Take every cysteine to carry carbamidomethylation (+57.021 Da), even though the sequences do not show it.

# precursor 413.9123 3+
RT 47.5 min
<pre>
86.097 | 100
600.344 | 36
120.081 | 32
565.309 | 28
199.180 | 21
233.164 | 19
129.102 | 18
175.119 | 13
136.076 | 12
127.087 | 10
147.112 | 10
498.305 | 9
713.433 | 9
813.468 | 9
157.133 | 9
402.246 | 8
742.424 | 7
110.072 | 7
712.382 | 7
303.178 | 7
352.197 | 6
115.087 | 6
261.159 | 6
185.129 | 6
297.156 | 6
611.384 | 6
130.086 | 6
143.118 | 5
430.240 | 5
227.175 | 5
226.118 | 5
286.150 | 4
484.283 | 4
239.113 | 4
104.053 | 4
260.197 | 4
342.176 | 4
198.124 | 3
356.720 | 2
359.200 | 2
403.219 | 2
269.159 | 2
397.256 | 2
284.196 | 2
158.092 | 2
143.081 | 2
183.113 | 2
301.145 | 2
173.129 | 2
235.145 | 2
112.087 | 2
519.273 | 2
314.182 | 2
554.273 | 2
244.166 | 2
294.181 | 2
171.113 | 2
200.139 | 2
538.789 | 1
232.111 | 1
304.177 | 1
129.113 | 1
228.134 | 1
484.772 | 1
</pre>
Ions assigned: {"147.11": "y1 +K", "260.20": "y2 +I", "397.26": "y3 +H", "611.38": "y5 +LT", "813.47": "y7 +AM", "185.13": "b2 +IA", "498.31": "b5 +AK[Carbamyl]A", "742.42": "b7 +ML", "129.10": "y1-H2O", "130.09": "y1-NH3", "157.13": "a2", "314.18": "internal-AAK[Carbamyl]", "352.20": "internal-LTH", "86.10": "imm L/I", "104.05": "imm M", "110.07": "imm H"}
Call: IAAK[Carbamyl]AMLTHIK, low; [Carbamyl]-IAAKAMLTHIK, very low

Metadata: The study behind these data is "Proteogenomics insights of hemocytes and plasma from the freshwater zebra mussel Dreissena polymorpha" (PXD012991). The sample derives from Dreissena polymorpha. Proteins were proteolysed with trypsin. Run on Q Exactive.